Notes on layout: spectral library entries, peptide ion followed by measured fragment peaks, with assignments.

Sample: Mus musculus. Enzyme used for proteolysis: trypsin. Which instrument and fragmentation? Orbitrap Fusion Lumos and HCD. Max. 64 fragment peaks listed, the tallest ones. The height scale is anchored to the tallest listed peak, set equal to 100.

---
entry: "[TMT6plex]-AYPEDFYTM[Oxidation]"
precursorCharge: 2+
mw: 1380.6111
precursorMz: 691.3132
moz: [120.08, 136.08, 149.03, 159.08, 166.05, 175.12, 178.20, 185.09, 192.10, 203.10, 213.09, 214.05, 227.10, 230.17, 235.11, 237.12, 244.09, 249.09, 265.12, 267.10, 273.21, 277.09, 301.21, 342.13, 348.16, 376.28, 412.15, 430.17, 436.28, 447.31, 461.20, 464.27, 473.33, 474.33, 475.33, 489.20, 505.19, 561.32, 624.27, 662.37, 707.39, 733.41, 787.38, 805.39, 924.47, 952.46, 1087.53, 1115.52]
intensity: [16, 22, 3, 2, 27, 1, 5, 8, 1, 7, 2, 1, 2, 11, 1, 2, 1, 6, 2, 24, 6, 2, 24, 6, 2, 4, 2, 1, 11, 1, 1, 43, 4, 6, 8, 2, 2, 1, 2, 2, 2, 3, 1, 100, 11, 21, 6, 3]
assignment: ["imm F", "imm Y", null, null, "y1", null, null, null, null, "y2-64", null, null, "internal PE", "intact tag", null, "internal YT-28", null, "y2-18", "internal YT", "y2", "a1", null, "b1", "internal PED", null, null, "y3-18", "y3", "a2", null, null, "b2", null, null, null, "internal PEDF", "internal YPED", "b3", null, null, null, null, "b5-18", "b5", "a6", "b6", "a7", "b7"]
ID confidence: confident, 99%

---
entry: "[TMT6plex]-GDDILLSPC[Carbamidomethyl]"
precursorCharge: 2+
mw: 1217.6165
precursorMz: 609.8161
moz: [120.08, 133.04, 157.10, 162.02, 167.08, 178.20, 178.21, 179.05, 185.09, 201.12, 230.10, 230.17, 254.11, 276.10, 304.22, 345.12, 363.13, 376.28, 402.22, 419.25, 445.26, 489.36, 490.36, 499.24, 516.24, 517.25, 602.34, 619.41, 629.35, 630.33, 699.42, 715.42, 725.40, 732.49, 742.43, 743.41, 812.51, 828.50, 847.52, 848.52, 856.50, 899.54, 913.52, 915.53, 925.52, 943.53]
intensity: [1, 3, 5, 3, 2, 2, 2, 40, 6, 1, 1, 4, 3, 100, 1, 1, 10, 3, 7, 1, 3, 2, 2, 1, 1, 92, 5, 2, 3, 70, 2, 21, 2, 1, 2, 83, 1, 10, 2, 2, 26, 1, 1, 6, 11, 8]
assignment: [null, "imm C(cam)", "internal SP-28", null, "internal SP-18", null, null, "y1", "internal SP", "internal LS", null, "intact tag", null, "y2", null, "y3-18", "y3", null, "b2", null, null, null, null, "b3-18", null, "b3", "a4", null, null, "b4", null, "a5", "b5-18", null, null, "b5", null, "a6", null, null, "b6", null, null, "a7", "b7-18", "b7"]
ID confidence: confident, 99%

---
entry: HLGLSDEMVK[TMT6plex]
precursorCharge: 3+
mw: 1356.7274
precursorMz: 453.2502
moz: [120.08, 136.08, 143.12, 157.13, 158.10, 175.12, 176.07, 176.16, 178.13, 178.20, 178.21, 185.06, 185.13, 203.07, 203.12, 206.13, 223.16, 230.17, 234.12, 245.08, 248.18, 251.15, 257.17, 290.15, 290.16, 308.17, 331.25, 359.25, 375.27, 376.28, 386.26, 393.26, 421.26, 432.26, 445.19, 457.33, 469.17, 475.34, 490.28, 508.29, 531.26, 572.36, 579.32, 605.30, 606.38, 619.36, 623.31, 636.36, 639.27, 650.36, 655.41, 694.32, 706.35, 717.42, 721.40, 724.36, 727.44, 728.45, 734.34, 752.36, 789.39, 792.44, 807.40, 883.39]
intensity: [5, 6, 2, 3, 1, 5, 2, 1, 5, 5, 6, 2, 3, 2, 5, 1, 24, 16, 1, 3, 3, 32, 2, 1, 8, 12, 3, 2, 1, 100, 2, 5, 9, 2, 1, 1, 2, 58, 6, 3, 2, 2, 3, 4, 12, 2, 22, 2, 3, 2, 2, 2, 3, 2, 4, 11, 2, 6, 5, 18, 1, 3, 3, 3]
assignment: [null, null, null, null, null, null, null, null, null, null, null, "internal SD-18", null, "internal SD", null, null, "a2", "intact tag", null, "internal DE", null, "b2", null, null, "b3-18", "b3", null, "y1-17", null, "y1", null, "a4", "b4", null, "internal LSDE", "y2-18", null, "y2", "b5-18", "b5", null, null, null, "b6-18", "y3", null, "b6", null, null, null, null, null, null, "y4-18", null, "a7", null, null, "b7-18", "b7", null, null, null, "b8"]
ID confidence: confident, 99%